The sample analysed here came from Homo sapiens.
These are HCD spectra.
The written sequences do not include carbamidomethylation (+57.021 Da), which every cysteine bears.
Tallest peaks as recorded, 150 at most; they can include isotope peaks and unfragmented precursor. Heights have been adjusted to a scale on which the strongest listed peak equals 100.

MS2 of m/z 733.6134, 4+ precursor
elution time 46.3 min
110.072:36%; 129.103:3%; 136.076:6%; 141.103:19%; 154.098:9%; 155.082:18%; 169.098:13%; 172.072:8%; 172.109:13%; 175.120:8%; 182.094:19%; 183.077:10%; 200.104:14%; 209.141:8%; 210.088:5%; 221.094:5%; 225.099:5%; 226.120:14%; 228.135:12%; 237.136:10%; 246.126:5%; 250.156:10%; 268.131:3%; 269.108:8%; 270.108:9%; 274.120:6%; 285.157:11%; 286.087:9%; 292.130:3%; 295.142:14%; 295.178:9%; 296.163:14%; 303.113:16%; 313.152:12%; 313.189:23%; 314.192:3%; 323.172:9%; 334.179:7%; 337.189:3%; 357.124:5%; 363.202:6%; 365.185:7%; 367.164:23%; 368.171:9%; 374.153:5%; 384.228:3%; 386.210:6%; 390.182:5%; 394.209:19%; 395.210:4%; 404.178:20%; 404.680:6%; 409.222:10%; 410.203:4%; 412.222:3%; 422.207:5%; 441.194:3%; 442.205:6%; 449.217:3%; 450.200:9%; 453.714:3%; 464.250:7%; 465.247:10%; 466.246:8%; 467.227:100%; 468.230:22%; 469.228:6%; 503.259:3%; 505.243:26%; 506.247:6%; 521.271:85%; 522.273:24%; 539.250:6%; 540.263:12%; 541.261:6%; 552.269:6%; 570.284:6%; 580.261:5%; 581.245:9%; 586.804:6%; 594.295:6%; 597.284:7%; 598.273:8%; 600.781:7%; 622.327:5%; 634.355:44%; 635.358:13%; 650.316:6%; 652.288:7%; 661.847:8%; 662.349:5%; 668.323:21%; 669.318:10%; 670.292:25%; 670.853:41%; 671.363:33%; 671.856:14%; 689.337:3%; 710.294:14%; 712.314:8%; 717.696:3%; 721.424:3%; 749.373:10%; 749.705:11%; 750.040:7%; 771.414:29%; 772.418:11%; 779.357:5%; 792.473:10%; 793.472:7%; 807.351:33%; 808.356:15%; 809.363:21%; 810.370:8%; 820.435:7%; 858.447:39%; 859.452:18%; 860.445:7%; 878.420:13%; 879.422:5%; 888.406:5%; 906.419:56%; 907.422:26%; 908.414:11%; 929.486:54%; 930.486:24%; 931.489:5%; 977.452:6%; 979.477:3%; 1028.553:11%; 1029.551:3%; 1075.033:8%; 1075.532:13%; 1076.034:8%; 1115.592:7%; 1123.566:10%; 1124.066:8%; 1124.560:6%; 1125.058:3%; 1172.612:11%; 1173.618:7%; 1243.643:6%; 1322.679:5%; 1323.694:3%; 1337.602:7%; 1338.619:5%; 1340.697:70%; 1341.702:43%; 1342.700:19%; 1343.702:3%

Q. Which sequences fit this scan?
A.
- QALNGMAPPGDTAMHVPAGSVASHLGTTSR 0.99

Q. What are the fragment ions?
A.
110.072,immonium H
141.103,int. AP-CO
155.082,int. PG
169.098,int. AP
172.072,int. NG
172.109,a2
175.120,y1
182.094,b2-H2O
183.077,b2-NH3
200.104,b2
209.141,int. HV-CO
225.099,int. SH
226.120,int. PAG
228.135,int. LN
237.136,int. HV
269.108,int. MH
270.108,int. PGD
285.157,int. LNG
295.178,b3-H2O
296.163,b3-NH3
303.113,int. NGM
313.152,int. PAGS
313.189,b3
314.192,b3 13C
323.172,int. APPG
363.202,y3
367.164,int. PPGD
368.171,int. PPGD 13C
374.153,int. NGMA
386.210,y7 2+
409.222,b4-H2O
410.203,b4-NH3
412.222,int. PAGSV
441.194,int. TAMH
464.250,y4
465.247,y9 2+
467.227,b5-NH3
468.230,b5-NH3 13C
469.228,b5-NH3 13C2
503.259,y5-H2O
521.271,y5
522.273,y5 13C
539.250,int. PPGDTA
586.804,y12 2+
597.284,b6-H2O
598.273,b6-NH3
622.327,y13 2+
634.355,y6
635.358,y6 13C
661.847,y14-H2O 2+
662.349,y14-H2O 2+ 13C
668.323,b7-H2O
670.853,y14 2+
749.373,y23 3+
749.705,y23 3+ 13C
750.040,y23 3+ 13C2
771.414,y7
772.418,y7 13C
858.447,y8
859.452,y8 13C
929.486,y9
930.486,y9 13C
931.489,y9 13C2
1028.553,y10
1029.551,y10 13C
1075.033,y22 2+
1075.532,y22 2+ 13C
1076.034,y22 2+ 13C2
1115.592,y11
1123.566,y23 2+
1124.066,y23 2+ 13C
1124.560,y23 2+ 13C2
1125.058,y23 2+ 13C3
1172.612,y12
1173.618,y12 13C
1243.643,y13
1322.679,y14-H2O
1323.694,y14-H2O 13C
1337.602,b14-H2O
1340.697,y14
1341.702,y14 13C
1342.700,y14 13C2
1343.702,y14 13C3

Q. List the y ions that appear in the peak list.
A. y1, y3, y4, y5, y6, y7, y8, y9, y10, y11, y12, y13, y14, y22 and y23.

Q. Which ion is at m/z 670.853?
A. It is y14 2+ at m/z 670.853: the last 14 residues (PAGSVASHLGTTSR), charge 2+.